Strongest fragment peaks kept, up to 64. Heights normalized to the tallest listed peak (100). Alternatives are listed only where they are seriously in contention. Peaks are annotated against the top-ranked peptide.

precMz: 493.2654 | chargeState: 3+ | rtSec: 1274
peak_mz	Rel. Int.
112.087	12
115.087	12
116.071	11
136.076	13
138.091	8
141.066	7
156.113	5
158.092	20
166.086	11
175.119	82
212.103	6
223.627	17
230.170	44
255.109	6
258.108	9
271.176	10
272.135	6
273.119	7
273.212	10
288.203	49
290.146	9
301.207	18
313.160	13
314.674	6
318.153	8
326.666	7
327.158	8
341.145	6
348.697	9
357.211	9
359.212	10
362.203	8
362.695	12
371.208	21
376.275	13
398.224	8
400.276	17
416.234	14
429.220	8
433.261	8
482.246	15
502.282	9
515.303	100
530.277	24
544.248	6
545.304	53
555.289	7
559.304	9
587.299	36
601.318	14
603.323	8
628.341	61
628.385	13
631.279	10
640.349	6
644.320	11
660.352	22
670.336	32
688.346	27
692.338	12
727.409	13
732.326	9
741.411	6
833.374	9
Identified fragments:
  175.119 y1
  290.146 y2
  223.627 y3²⁺
  482.246 y8²⁺
  301.207 b1
  400.276 b2
  515.303 b3
  628.385 b4
  158.092 y1-NH3
  272.135 y2-H2O
  273.119 y2-NH3
  429.220 y3-NH3
  544.248 y4-NH3
  631.279 y5-NH3
  732.326 y6-NH3
  833.374 y7-NH3
  273.212 a1
  112.087 imm. R-NH3
  230.170 tag ion
What it could be:
- [TMT6plex]-AVDITTSDRDR | confident, 99%
Mods: a TMT 6/10/11-plex tag on the N-terminus
Formula: C57[13C]4H105N18[15N]O23
Theoretical neutral mass: 1476.7735 Da
Mass error: +0.6 ppm
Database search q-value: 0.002
Neutral mass: 1476.774 Da

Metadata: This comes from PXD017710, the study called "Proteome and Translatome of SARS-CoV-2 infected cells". This sample is of Homo sapiens origin. The peptides result from digestion with trypsin. Acquisition details: instrument Q Exactive HF, fragmentation HCD.